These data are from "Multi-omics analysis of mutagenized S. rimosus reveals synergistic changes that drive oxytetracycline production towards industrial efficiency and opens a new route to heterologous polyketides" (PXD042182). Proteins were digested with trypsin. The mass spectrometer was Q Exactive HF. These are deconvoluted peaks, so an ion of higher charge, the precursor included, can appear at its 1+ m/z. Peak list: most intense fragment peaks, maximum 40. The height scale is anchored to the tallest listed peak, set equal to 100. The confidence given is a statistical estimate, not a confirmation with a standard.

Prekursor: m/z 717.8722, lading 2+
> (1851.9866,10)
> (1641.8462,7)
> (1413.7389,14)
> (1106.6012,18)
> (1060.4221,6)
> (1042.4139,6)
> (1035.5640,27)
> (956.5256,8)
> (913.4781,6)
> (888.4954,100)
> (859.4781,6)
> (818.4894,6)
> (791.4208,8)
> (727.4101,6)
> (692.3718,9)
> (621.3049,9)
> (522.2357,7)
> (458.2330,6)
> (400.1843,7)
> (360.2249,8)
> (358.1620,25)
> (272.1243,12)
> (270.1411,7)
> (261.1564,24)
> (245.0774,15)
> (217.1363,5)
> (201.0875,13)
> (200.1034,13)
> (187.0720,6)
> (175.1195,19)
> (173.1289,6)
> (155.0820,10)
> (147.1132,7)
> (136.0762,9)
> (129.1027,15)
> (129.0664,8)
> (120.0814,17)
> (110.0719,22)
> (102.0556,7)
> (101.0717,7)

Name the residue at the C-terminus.
Arginine [R].

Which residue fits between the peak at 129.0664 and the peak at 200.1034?
The residue matching the gap of 71.0370 is alanine (A), residue mass 71.0371.

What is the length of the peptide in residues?
Peptide length = 14 residues.

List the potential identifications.
GAAEAFPVFGEALR (very high, 99%)

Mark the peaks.
y8 = 888.4954 | y9 = 1035.5640 | y1 = 175.1195 | y10 = 1106.6012 | immonium F = 120.0814 | b3 = 200.1034 | int. AE = 201.0875 | int. AAE = 272.1243 | y6 = 692.3718 | b2 = 129.0664 | immonium E = 102.0556 | a2 = 101.0717 | b5 = 400.1843 | int. GE = 187.0720

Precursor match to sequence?
theoretical_mz=717.8724; error=-0.3 ppm.

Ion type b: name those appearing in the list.
b2, b3 and b5.